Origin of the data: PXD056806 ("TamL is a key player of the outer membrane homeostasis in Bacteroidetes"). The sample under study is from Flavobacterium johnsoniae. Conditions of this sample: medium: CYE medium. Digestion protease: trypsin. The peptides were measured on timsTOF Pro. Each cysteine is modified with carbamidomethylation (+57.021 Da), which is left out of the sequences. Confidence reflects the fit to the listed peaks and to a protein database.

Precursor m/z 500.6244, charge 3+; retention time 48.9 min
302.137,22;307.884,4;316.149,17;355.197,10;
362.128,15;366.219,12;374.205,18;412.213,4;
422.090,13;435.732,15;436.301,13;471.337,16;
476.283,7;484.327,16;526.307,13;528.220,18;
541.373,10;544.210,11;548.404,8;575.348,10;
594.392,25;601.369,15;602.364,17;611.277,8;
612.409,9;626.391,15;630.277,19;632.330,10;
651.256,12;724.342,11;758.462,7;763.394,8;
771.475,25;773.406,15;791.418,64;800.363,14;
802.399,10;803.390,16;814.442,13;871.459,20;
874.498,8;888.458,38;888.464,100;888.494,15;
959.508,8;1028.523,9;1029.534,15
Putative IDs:
- KVILSAPSEVDTIK 0.90
PTMs: none; Elemental formula: C67H118N16O22; Precursor mass error: -6.2 ppm; Intensity explained: 33%; Backbone bonds with an ion: 4 of 13; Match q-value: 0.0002; Protein: Glyceraldehyde 3-phosphate dehydrogenase (SAMN05444388_103213, A0A1M5KU26); Position in protein: 116-129; Taxon: Flavobacterium johnsoniae; Residues the ladder does not order: K1-S5, S8-E9, V10-K14
Peak identities:
| m/z | ion |
|---|---|
| 316.149 | internal SEV |
| 435.732 | y8-H2O++ |
| 541.373 | b5 |
| 575.348 | y5 |
| 612.409 | b6 |
| 773.406 | y7-H2O |
| 791.418 | y7 |
| 888.464 | y8 |
| 959.508 | y9 |
| 1028.523 | y10-H2O |